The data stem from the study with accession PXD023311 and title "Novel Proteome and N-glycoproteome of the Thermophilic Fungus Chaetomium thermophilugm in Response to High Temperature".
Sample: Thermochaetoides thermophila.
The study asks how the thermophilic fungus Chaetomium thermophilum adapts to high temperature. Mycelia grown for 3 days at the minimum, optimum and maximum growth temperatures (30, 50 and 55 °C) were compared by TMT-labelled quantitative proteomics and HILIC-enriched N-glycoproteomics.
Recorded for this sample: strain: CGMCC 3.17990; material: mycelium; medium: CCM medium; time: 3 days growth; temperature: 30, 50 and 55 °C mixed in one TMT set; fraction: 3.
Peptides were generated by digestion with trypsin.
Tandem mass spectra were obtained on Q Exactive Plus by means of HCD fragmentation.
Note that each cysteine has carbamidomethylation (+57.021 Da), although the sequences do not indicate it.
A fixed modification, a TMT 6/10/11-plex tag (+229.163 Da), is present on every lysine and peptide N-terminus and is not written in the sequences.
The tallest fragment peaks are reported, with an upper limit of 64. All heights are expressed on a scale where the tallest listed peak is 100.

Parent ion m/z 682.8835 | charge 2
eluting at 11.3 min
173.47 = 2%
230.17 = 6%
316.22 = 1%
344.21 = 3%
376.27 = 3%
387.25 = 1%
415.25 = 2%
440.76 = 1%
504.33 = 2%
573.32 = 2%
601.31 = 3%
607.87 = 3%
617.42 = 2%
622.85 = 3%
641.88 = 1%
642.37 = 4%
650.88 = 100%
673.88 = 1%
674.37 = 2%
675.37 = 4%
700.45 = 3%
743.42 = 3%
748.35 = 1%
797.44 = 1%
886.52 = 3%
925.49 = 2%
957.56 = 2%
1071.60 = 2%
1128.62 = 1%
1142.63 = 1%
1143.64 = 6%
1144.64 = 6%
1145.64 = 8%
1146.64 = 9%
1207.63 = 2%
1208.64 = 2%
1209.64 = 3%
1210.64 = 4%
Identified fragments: [(376.27, "y1 +K"), (504.33, "y2 +Q"), (617.42, "y3 +I"), (344.21, "b1 +N"), (415.25, "b2 +A"), (601.31, "b4 +GE"), (748.35, "b5 +M[Oxidation]"), (700.45, "y4-CH4SO"), (886.52, "y6-CH4SO"), (957.56, "y7-CH4SO"), (797.44, "b6-CH4SO"), (925.49, "b7-CH4SO"), (316.22, "a1"), (387.25, "a2"), (573.32, "a4"), (650.88, "precursor-CH4SO²⁺"), (673.88, "precursor-H2O²⁺"), (674.37, "precursor-NH3²⁺"), (230.17, "intact tag")]
What it could be:
1. NAGEM[Oxidation]IQK | 90%
Modifications: oxidation on M5; Molecular formula: C52[13C]8H103N13[15N]2O18S; Monoisotopic mass: 1363.7535 Da; Precursor mass error: -0.8 ppm; Backbone bonds with an ion: 6 of 7; Organism: Chaetomium thermophilum; Observed mass: 1363.752 Da; Residues the ladder does not order: G3-E4